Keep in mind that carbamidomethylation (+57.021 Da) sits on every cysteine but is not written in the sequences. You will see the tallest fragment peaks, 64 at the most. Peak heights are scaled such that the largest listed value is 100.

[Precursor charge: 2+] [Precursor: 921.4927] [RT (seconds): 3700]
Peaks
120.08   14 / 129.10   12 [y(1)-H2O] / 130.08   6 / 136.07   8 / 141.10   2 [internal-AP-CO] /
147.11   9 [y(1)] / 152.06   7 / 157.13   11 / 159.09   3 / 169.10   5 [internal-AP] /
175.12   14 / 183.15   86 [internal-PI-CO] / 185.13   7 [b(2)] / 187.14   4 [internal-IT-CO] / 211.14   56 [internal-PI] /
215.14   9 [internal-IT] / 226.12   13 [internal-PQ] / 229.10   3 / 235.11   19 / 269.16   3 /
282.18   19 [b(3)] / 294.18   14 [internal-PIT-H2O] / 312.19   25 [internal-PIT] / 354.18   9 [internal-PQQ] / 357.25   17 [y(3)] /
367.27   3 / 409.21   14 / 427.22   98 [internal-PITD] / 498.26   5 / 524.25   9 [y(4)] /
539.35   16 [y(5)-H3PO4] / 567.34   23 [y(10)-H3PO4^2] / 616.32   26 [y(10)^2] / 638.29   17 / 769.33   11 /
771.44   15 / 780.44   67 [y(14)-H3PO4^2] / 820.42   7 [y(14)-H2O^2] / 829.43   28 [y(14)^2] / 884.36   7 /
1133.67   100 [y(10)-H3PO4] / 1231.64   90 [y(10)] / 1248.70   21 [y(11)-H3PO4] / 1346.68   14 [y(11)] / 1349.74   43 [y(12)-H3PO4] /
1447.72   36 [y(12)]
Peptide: LAPITDPQQLQLS(+79.97)PLK - secure
Modifications: phosphorylation on S13
Elemental formula: C80H137N20O27P
Calculated mass: 1840.9700 Da
Explained intensity: 84%
Backbone bonds with an ion: 8 of 15
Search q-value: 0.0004
Species: Homo sapiens
Termini: one end was not made by the enzyme

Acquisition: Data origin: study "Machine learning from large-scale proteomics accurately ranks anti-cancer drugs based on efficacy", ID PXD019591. Sample: Homo sapiens. Conditions of this sample: material: cancer cell line. Proteins were subjected to digestion with trypsin. The peptides were measured on Q Exactive Plus.